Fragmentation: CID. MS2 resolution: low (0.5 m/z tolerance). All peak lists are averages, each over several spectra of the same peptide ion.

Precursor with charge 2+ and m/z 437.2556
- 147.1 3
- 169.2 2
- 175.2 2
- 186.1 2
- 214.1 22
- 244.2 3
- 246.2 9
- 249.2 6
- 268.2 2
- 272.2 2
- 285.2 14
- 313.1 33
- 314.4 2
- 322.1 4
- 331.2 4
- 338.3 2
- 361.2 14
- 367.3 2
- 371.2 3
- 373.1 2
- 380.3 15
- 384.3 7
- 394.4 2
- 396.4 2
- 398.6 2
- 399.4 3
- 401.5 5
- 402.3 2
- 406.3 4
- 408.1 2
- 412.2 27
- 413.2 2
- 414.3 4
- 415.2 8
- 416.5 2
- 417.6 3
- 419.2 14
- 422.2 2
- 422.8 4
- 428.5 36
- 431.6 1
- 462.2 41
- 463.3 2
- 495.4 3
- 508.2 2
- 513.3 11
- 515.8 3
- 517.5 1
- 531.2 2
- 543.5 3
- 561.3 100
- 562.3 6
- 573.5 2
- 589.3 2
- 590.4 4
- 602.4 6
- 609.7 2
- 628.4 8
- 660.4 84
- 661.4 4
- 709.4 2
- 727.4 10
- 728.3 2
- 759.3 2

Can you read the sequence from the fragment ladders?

The precursor at m/z 437.2556 with charge 2+ has a neutral mass of 872.497 Da.

Beginning at water plus a proton (19.018), read the y ions from the C-terminus:
y1 147.1: +128.1 = K/Q
y2 246.2: +99.1 = V
y3 361.2: +115.0 = D
y4 462.2: +101.0 = T
y5 561.3: +99.1 = V
y6 660.4: +99.1 = V
From the last y ion to the intact peptide (MH+): 213.1 = maybe G + R, or N + V; order not shown

b ions, from the N-terminus, starting at a proton (1.007):
b(n) 214.1: +213.1 = maybe G + R, or N + V; order not shown
b(n) 313.1: +99.0 = V
b(n) 412.2: +99.1 = V
b(n) 513.3: +101.1 = T
b(n) 628.4: +115.1 = D
b(n) 727.4: +99.0 = V
What remains between the final b ion and the whole peptide (MH+, less water)? 128.1 = K/Q

Combined: [213.1]VVTDV(K/Q). These steps give only the mass of each gap.

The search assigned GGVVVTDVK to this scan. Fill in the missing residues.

GGV accounts for the 213.1 gap (calc. 213.111).
The whole peptide comes to 872.497 Da, against 872.497 measured.

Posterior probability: 0.99
What each peak is:
561.3,y5
660.4,y6
462.2,y4
428.5,p-H2O++
313.1,b4
412.2,b5
214.1,b3
380.3,y7++
285.2,a4
361.2,y3
513.3,b6
727.4,b8
246.2,y2
628.4,b7
384.3,a5
562.3,y5 M+1
661.4,y6 M+1
147.1,y1
413.2,b5 M+1
186.1,a3
709.4,b8-H2O
463.3,y4 M+1
728.3,b8 M+1